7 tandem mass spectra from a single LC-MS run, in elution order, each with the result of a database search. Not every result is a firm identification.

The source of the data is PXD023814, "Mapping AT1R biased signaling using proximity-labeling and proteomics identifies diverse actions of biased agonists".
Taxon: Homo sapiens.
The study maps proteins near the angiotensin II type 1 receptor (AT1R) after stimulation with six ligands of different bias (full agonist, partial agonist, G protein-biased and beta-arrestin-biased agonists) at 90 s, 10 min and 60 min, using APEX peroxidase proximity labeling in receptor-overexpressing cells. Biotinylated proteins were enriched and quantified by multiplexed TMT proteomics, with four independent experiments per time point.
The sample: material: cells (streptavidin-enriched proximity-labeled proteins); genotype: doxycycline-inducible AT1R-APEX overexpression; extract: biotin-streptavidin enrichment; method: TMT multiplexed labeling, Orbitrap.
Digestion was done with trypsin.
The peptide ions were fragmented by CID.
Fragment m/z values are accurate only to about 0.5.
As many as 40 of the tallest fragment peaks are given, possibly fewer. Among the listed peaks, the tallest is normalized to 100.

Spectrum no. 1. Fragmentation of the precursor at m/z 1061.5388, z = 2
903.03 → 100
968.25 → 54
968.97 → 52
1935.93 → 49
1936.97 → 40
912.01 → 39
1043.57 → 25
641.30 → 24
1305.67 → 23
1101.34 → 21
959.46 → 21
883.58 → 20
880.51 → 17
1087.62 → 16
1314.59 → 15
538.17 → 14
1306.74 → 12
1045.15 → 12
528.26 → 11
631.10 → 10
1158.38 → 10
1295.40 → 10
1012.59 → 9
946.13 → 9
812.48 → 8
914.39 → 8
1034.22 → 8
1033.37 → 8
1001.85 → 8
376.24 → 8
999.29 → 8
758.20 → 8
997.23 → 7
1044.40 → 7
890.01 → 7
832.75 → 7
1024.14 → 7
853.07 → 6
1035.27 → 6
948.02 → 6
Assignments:
b3 +[TMT6plex]-GQI 528.26
b4 +I 641.30
b6 +GN 812.48
b7 +F 959.46
b8 +Q 1087.62
b10 +AF 1305.67
b16 1935.93
b10 isotope 1306.74
b16 isotope 1936.97
Best hit: [TMT6plex]-GQIIGNFQAFDEDTGLPA (very likely, 90%)
Precursor error: +2.3 ppm | Neutral mass: 2121.063 Da | Specificity: one end was not made by the enzyme

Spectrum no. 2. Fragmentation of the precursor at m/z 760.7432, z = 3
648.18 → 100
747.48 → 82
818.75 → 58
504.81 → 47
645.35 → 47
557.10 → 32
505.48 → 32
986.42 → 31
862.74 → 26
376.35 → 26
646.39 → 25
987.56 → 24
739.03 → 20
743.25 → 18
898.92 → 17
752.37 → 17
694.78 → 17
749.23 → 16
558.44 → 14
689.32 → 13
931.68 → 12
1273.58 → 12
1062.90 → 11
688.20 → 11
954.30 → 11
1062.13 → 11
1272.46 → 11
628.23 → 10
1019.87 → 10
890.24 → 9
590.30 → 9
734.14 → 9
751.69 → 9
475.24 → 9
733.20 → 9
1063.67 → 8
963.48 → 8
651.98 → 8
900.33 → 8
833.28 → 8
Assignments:
y1 +K[TMT6plex] 376.35
y2 +V 475.24
y4 +GL 645.35
y7++ +PED[Cation:Na] 504.81
y11++ 749.23
y13++ +NI 862.74
b3 +[TMT6plex]-LVD 557.10
b6 +NIF 931.68
b9 +PED 1272.46
b12++ +PED[Cation:Na] 818.75
y4 isotope 646.39
Best hit: [TMT6plex]-LVDNIFPEDPEDGLVK[TMT6plex] plus a sodium ion in place of a proton (+21.982 Da), site not determined (toss-up, 40%); else none of these (toss-up, 60%)
Neutral mass: 2279.208 Da

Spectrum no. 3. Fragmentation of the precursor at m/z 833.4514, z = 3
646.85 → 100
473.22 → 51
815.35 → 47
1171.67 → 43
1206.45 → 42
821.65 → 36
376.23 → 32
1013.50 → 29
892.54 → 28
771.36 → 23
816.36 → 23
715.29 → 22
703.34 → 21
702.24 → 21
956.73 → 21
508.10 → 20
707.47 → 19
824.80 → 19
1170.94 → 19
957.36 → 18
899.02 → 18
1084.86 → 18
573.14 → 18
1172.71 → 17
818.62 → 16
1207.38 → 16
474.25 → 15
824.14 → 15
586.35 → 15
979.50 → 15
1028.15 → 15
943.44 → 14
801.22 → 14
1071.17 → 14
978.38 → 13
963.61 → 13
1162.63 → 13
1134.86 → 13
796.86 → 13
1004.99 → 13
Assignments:
y1 +K[TMT6plex] 376.23
y2 +P 473.22
y3 +L 586.35
y4 +E 715.29
y6 +IE[Cation:Na] 979.50
y9++ +ANQ 646.85
y13++ 899.02
y14++ +E 963.61
y15++ +E 1028.15
y16++ +L 1084.86
b3 +[TMT6plex]-TLE 573.14
b4 +E 702.24
b5 +L 815.35
b6 +Y 978.38
b8 +LD 1206.45
b13++ 892.54
b14++ +E 956.73
b15++ +L 1013.50
y2 isotope 474.25
b5 isotope 816.36
b8 isotope 1207.38
Best hit: [TMT6plex]-TLEELYLDANQIEELPK[TMT6plex] with a sodium ion in place of a proton (+21.982 Da) (unlocalised) (very likely, 90%)
Neutral mass: 2497.332 Da

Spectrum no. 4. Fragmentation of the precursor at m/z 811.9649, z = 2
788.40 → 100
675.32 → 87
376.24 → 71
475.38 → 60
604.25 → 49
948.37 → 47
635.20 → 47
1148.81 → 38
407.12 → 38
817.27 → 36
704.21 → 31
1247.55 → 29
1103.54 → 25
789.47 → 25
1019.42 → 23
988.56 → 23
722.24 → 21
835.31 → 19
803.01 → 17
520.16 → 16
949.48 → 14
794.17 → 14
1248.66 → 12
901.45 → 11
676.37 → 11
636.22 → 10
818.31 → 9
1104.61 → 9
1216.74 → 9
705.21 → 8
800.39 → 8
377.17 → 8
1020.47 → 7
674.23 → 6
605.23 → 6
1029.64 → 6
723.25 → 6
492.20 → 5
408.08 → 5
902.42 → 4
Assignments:
y1 +K[TMT6plex] 376.24
y2 +V 475.38
y5 +LQ[Deamidated]A 788.40
y7 +AC[Carbamidomethyl] 1019.42
b3 +[TMT6plex]-M[Oxidation]AR 604.25
b5 +AC[Carbamidomethyl] 835.31
b9 1247.55
b5-H2O 817.27
y4 or b4 675.32
y6 or b6 948.37
precursor-H2O++ 803.01
b3 isotope 605.23
y5 isotope 789.47
y7 isotope 1020.47
b9 isotope 1248.66
Best hit: [TMT6plex]-M[Oxidation]ARAC[Carbamidomethyl]LQ[Deamidated]AVK[TMT6plex] (likely, 80%); else none of these (long shot, 20%)
Neutral mass: 1621.915 Da

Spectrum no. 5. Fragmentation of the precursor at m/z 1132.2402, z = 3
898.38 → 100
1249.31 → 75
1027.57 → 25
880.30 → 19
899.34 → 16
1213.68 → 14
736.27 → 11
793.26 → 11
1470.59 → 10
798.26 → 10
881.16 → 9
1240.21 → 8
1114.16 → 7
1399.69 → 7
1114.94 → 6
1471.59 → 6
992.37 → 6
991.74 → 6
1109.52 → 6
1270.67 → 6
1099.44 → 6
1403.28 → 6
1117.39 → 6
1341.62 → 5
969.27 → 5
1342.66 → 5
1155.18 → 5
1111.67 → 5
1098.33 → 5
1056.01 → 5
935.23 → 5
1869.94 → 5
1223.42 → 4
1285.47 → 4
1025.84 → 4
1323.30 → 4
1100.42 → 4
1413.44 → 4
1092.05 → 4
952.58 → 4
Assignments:
y8 898.38
y9 +A 969.27
y12 +GEW 1341.62
b9 1270.67
b10 +E 1399.69
b11 +A 1470.59
b11++ 736.27
b15 1869.94
b17++ +LA 1027.57
b18++ +G 1056.01
b20++ +EW 1213.68
b21++ +A 1249.31
y8-H2O 880.30
b19-H2O++ 1111.67
b21-H2O++ 1240.21
y8-H2O isotope 881.16
y8 isotope 899.34
y12 isotope 1342.66
b11 isotope 1471.59
Best hit: [TMT6plex]-QQDLEQEGLEATQGLLAGEWAPPLWELGS (very likely, 90%)
Precursor error: +1.7 ppm | Neutral mass: 3393.699 Da | Specificity: one end was not made by the enzyme

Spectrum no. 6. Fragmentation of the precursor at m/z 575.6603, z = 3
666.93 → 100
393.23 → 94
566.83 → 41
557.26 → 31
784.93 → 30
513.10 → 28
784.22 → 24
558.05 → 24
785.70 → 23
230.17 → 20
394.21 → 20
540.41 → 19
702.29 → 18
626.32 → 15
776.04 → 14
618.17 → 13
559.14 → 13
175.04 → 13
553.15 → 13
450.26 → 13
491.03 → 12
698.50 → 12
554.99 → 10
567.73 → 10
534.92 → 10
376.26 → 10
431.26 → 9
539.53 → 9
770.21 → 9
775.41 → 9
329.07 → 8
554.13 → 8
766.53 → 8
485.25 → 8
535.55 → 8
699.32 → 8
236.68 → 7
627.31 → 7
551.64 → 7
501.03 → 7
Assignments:
y1 +R 175.04
y3 +AF 393.23
b1 +[TMT6plex]-V 329.07
b4 +LAL 626.32
b10++ 666.93
b11++ +A 702.29
b12++ +F 776.04
y4-NH3 or b3 513.10
b4 isotope 627.31
Best hit: [TMT6plex]-VLALIQAWADAFR, carrying a sodium ion in place of a proton (+21.982 Da) at an undetermined site (likely, 80%); else none of these (long shot, 20%)
Neutral mass: 1723.959 Da

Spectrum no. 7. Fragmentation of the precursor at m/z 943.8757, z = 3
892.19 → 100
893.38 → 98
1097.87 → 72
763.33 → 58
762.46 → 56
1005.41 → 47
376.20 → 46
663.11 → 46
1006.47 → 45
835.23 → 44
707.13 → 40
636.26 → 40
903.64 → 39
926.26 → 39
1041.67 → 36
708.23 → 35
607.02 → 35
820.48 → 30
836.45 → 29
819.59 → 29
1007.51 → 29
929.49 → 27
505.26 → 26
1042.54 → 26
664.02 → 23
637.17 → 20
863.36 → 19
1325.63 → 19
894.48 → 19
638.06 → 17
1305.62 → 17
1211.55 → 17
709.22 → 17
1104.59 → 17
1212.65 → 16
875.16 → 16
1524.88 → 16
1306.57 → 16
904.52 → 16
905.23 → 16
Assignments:
y1 +K[TMT6plex] 376.20
y2 +E 505.26
y3 +M 636.26
y4 +A 707.13
y5 +Q 835.23
y6 +G 892.19
y7 +L 1005.41
y8 +V 1104.59
y11 +GGS 1305.62
b9 1041.67
b11 +GL 1211.55
b12++ +L 663.11
b14++ +QA 762.46
b16++ +GG 819.59
b17++ +S 863.36
b18-H2O++ 903.64
y3 isotope 637.17
b9 isotope 1042.54
b11 isotope 1212.65
y11 isotope 1306.57
Best hit: [TMT6plex]-AAAAGMLLLGLLQAGGSVLGQAMEK[TMT6plex] at M+1 (toss-up, 55%); else none of these (toss-up, 45%)
Neutral mass: 2828.605 Da (M+1 peak)